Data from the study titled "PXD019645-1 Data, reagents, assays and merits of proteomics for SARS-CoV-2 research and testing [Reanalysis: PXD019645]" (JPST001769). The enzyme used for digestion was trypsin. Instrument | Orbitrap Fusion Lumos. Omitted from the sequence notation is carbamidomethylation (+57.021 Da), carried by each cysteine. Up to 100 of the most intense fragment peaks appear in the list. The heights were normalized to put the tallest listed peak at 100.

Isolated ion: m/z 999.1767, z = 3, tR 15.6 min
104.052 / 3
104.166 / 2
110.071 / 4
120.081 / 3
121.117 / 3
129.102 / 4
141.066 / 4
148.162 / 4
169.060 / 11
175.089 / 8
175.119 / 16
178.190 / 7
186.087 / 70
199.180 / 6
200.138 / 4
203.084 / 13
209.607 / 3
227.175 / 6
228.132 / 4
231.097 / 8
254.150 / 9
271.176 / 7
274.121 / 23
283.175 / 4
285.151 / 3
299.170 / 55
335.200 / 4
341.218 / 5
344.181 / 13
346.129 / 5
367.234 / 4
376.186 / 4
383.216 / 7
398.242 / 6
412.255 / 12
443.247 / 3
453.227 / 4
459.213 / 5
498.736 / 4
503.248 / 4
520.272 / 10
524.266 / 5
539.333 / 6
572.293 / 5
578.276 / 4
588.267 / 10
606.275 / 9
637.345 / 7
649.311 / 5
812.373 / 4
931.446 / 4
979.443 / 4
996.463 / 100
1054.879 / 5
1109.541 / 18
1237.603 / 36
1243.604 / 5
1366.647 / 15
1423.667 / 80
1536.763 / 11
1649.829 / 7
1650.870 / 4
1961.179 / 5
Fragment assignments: immonium H = 110.07; immonium F = 120.08; b2-NH3 = 169.06; y1 = 175.12; b2 = 186.09; internal-IL-CO = 199.18; internal-NI-CO = 200.14; internal-IL = 227.18; internal-NI = 228.13; internal-TE = 231.10; a3 = 271.18; b3 = 299.17; internal-NIL = 341.22; internal-TEL = 344.18; internal-LFD = 376.19; y3 = 383.22; b4 = 412.26; internal-LVTE = 443.25; y8^2 = 498.74; y4-NH3 = 503.25; y4 = 520.27; y5 = 649.31; y6 = 812.37; y8-NH3 = 979.44; y8 = 996.46; y9 = 1109.54; y11 = 1237.60; y12 = 1366.65; y13 = 1423.67; y14 = 1536.76; y15 = 1649.83
Likeliest peptide: ANILVTELFDTELIGEGALPSYEHAHR
Match probability: 0.99
Competing matches: none close
Modifications: none; Calculated monoisotopic mass: 2994.5087 Da; Mass error: -0.1 ppm; Backbone bonds with an ion: 15 of 26; Measured neutral mass: 2994.508 Da; Order not fixed by the main ion series: A1-N2, V5-E12, G17-A18, P20-S21, A25-H26